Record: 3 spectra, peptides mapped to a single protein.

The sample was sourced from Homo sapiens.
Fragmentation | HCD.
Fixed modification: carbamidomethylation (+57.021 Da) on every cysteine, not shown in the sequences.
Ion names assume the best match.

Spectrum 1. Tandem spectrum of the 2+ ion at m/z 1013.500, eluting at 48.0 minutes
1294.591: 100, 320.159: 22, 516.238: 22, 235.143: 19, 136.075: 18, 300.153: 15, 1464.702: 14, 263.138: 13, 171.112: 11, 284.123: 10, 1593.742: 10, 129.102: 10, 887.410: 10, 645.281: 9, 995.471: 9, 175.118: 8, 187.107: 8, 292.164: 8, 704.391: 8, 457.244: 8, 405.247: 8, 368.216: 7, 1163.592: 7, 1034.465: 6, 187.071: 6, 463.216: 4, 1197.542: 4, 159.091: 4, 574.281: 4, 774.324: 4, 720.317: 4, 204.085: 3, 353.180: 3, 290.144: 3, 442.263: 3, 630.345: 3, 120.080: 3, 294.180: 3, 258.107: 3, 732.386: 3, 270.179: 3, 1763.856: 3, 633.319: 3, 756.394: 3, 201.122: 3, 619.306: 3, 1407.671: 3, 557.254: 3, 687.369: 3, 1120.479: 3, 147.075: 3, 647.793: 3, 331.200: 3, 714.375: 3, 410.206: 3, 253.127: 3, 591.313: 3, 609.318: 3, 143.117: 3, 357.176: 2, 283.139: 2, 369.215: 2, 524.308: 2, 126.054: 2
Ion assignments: y1 = 175.118 | y2 = 290.144 | y4 = 516.238 | y5 = 645.281 | y6 = 774.324 | y7 = 887.410 | y8 = 1034.465 | y9 = 1197.542 | y10 = 1294.591 | y10++ = 647.793 | y11 = 1407.671 | y12 = 1464.702 | y13 = 1593.742 | y15 = 1763.856 | b2 = 263.138 | b3 = 320.159 | b6 = 619.306 | b7 = 732.386 | b7-H2O = 714.375 | a2 = 235.143 | a3 = 292.164 | a6 = 591.313 | a7 = 704.391 | internal GL-CO = 143.117 | internal GL = 171.112 | internal EG = 187.071 | internal VGL = 270.179 | internal GLE = 300.153 | internal GLEG = 357.176 | immonium F = 120.080 | immonium Y = 136.075
Likeliest peptide: YVGLEGLPYFLEEPEDR - highly likely

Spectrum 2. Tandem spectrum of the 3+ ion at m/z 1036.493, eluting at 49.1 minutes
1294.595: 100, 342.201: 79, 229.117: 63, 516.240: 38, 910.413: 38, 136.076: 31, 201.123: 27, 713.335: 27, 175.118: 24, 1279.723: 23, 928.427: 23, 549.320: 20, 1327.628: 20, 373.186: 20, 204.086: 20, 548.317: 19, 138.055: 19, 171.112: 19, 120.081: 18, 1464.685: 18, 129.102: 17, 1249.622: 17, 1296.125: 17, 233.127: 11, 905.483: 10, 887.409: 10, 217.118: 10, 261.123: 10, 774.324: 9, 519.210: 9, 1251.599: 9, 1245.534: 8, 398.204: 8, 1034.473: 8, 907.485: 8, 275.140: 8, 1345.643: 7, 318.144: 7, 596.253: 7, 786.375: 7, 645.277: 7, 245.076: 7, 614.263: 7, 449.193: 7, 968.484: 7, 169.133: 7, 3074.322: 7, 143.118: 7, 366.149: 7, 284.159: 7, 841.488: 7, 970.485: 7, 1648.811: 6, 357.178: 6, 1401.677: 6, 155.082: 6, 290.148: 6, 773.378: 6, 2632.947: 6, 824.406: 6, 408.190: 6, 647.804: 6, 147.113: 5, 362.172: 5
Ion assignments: y1 = 175.118 | y2 = 290.148 | y4 = 516.240 | y5 = 645.277 | y6 = 774.324 | y7 = 887.409 | y8 = 1034.473 | y10 = 1294.595 | y10++ = 647.804 | y12 = 1464.685 | b3 = 366.149 | b5 = 614.263 | b6 = 713.335 | b6++ = 357.178 | b8 = 928.427 | b13 = 1401.677 | b4-H2O = 449.193 | b5-H2O = 596.253 | b8-H2O = 910.413 | b12-NH3 = 1327.628 | internal GL-CO = 143.118 | internal PG = 155.082 | internal GL = 171.112 | internal PY-CO = 233.127 | internal ED = 245.076 | internal PY = 261.123 | internal PGY = 318.144 | internal PYF = 408.190 | immonium F = 120.081 | immonium Y = 136.076
Likeliest peptide: (+43.01)-GHQTFVSQPGYVGLEGLPYFLEEPEDR - almost certain

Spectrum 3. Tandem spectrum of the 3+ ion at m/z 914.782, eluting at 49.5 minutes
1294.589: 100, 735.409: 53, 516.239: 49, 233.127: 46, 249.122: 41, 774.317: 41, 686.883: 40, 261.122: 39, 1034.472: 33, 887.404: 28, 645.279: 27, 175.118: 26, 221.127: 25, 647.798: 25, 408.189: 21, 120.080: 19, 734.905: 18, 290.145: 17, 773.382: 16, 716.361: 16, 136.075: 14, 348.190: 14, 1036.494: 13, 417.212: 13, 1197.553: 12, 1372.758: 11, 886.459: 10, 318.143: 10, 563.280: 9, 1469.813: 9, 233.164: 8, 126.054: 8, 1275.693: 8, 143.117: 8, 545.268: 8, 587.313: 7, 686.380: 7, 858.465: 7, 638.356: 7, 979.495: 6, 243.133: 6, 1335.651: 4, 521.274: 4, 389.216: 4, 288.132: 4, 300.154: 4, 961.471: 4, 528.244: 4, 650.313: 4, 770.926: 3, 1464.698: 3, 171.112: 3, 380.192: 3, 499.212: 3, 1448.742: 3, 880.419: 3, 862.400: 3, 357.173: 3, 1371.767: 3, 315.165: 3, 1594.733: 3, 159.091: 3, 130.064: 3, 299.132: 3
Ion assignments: y1 = 175.118 | y2 = 290.145 | y4 = 516.239 | y5 = 645.279 | y6 = 774.317 | y7 = 887.404 | y8 = 1034.472 | y10 = 1294.589 | y10++ = 647.798 | y12 = 1464.698 | b2 = 249.122 | b3 = 348.190 | b5 = 563.280 | b8 = 880.419 | b10 = 1036.494 | b13 = 1335.651 | b14 = 1448.742 | y4-NH3 = 499.212 | b4-H2O = 417.212 | b5-H2O = 545.268 | b8-H2O = 862.400 | b9-H2O = 961.471 | a2 = 221.127 | internal GL-CO = 143.117 | internal GL = 171.112 | internal PY-CO = 233.127 | internal LE = 243.133 | internal PY = 261.122 | internal GLE = 300.154 | internal VSQ = 315.165 | internal PGY = 318.143 | internal GLEG = 357.173 | internal PYF = 408.189 | internal LPYF = 521.274 | internal PGYVGL = 587.313 | internal PYFLE = 650.313 | immonium F = 120.080 | immonium Y = 136.075
Likeliest peptide: TFVSQPGYVGLEGLPYFLEEPEDR - almost certain

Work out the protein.
Tyrosine-protein kinase receptor UFO (AXL, P30530).

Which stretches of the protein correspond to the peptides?
GHQTFVSQPGYVGLEGLPYFLEEPEDR (122-148), TFVSQPGYVGLEGLPYFLEEPEDR (125-148), YVGLEGLPYFLEEPEDR (132-148).

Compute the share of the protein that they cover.
27 out of 894 residues (3%).